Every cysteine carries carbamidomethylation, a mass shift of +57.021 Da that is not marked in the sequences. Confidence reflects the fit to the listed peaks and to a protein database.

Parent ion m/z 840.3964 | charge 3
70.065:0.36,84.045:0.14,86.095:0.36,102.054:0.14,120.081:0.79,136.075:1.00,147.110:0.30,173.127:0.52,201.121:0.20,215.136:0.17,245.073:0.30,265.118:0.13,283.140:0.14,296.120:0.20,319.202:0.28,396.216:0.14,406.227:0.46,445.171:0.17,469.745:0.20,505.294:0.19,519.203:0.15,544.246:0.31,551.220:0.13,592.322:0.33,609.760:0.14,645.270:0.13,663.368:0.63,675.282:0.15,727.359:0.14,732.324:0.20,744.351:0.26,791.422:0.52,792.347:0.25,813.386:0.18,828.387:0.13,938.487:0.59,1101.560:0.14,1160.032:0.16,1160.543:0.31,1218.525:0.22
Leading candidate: SLPSEMVSTIEDEYFQASVSTAK [near certain]
Modified residues: none; Chemical formula: C109H171N25O41S; Precursor mass error: -4.4 ppm; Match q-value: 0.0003
Assignments: 147.110 y1 | 319.202 y3 | 406.227 y4 | 505.294 y5 | 592.322 y6 | 663.368 y7 | 791.422 y8 | 396.216 y8^2 | 938.487 y9 | 469.745 y9^2 | 1101.560 y10 | 1160.032 y21^2 | 201.121 b2 | 744.351 b7 | 813.386 b8-H2O | 173.127 a2 | 215.136 internal TI | 245.073 internal ED | 445.171 internal PSEM | 70.065 Imm-P | 84.045 Imm-E-H2O | 86.095 Imm-L/I | 102.054 Imm-E | 120.081 Imm-F | 136.075 Imm-Y | 1160.543 y21^2 13C

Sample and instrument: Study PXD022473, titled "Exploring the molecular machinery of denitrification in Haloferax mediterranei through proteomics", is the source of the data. The sample under study is from Haloferax mediterranei ATCC 33500. Experimental condition: strain: R-4 (ATCC 33500); material: membrane fraction (detergent micelles); genotype: wild type; treatment: anaerobic with 50 mM nitrate (denitrifying); time: 6 days anaerobic incubation; medium: 20% salt water with 0.5% yeast extract; extract: Triton X-100 solubilised membrane proteins; method: reversed-phase peptide LC, positive ESI QTOF, Auto MS/MS. Protease used: trypsin. Acquired with CID fragmentation.